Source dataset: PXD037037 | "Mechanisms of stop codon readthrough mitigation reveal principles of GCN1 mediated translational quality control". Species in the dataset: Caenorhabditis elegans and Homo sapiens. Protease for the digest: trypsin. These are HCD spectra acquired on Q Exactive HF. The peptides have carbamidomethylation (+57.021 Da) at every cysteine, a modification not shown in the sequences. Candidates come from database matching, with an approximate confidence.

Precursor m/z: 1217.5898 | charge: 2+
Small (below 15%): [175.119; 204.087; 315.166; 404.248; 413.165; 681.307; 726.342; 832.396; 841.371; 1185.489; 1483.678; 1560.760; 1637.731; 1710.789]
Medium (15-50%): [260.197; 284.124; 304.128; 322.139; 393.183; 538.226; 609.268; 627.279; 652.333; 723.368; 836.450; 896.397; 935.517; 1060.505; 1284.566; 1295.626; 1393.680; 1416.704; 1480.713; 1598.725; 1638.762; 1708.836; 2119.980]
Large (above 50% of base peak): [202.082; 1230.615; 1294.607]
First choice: SNLPADEFSQCHLVIAGGYDLK (prob. 90%)
Modified residues: only the fixed ones
Calculated mass: 2433.1635 Da
Error: +0.7 ppm
Matched intensity: 35%
Backbone bonds with an ion: 8 of 21
Protein match: Alpha-1,3/1,6-mannosyltransferase ALG2 (algn-2, Q19265)
Protein positions: 236-257
Order taken from the database: S1-N2, P4-F8, S9-L13, G17-D20, L21-K22
Identified fragments: 202.08 (b2) | 260.20 (y2) | 1060.51 (y19++) | 723.37 (y7) | 652.33 (y6) | 836.45 (y8) | 1598.73 (b14) | 935.52 (y9) | 2119.98 (y19) | 284.12 (internal PAD) | 1560.76 (y14) | 413.17 (internal PADE) | 315.17 (b3)